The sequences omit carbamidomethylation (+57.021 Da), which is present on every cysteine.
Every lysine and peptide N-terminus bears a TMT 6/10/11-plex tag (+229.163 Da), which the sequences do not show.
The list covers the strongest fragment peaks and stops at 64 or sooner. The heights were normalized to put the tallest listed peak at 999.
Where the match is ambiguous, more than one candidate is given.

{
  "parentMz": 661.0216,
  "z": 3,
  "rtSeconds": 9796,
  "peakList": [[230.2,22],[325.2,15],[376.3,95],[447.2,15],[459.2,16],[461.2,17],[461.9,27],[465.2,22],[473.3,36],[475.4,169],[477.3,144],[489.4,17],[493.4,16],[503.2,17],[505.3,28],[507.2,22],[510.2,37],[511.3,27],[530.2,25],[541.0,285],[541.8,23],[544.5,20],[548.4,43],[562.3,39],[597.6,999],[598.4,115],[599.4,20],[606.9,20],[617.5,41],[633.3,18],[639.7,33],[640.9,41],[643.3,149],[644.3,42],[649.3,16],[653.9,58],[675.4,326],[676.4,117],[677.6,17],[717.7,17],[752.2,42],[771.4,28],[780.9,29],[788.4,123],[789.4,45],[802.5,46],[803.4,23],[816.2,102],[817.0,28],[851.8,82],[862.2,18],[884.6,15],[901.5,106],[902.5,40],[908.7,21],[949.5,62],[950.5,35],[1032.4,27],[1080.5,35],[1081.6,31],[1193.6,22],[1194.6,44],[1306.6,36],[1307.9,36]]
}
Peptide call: LAMQEFMILPVGAANF
Estimated probability: 90%
Modified residues: only the fixed ones | Molecular formula: C89[13C]4H146N19[15N]O23S2 | Monoisotopic mass: 1980.0416 Da | Intensity explained: 64% | Protein's organism: Homo sapiens | Neutral mass: 1980.043 Da
Fragment ions: 675.4 = y7; 788.4 = y8 +L; 901.5 = y9 +I; 802.5 = b5; 949.5 = b6 +F; 475.4 = b6²⁺; 1080.5 = b7 +M; 541.0 = b7²⁺; 1193.6 = b8 +I; 597.6 = b8²⁺; 1306.6 = b9 +L; 653.9 = b9²⁺; 816.2 = b13²⁺; 851.8 = b14²⁺ +A; 908.7 = b15²⁺ +N; 676.4 = y7 13C; 789.4 = y8 13C; 803.4 = b5 13C; 902.5 = y9 13C; 950.5 = b6 13C

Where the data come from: The sample comes from Homo sapiens. Conditions of this sample: fraction: 5. Protein cleavage by trypsin. These are CID spectra acquired on Orbitrap Fusion Lumos. MS2 resolution: low (0.5 m/z tolerance).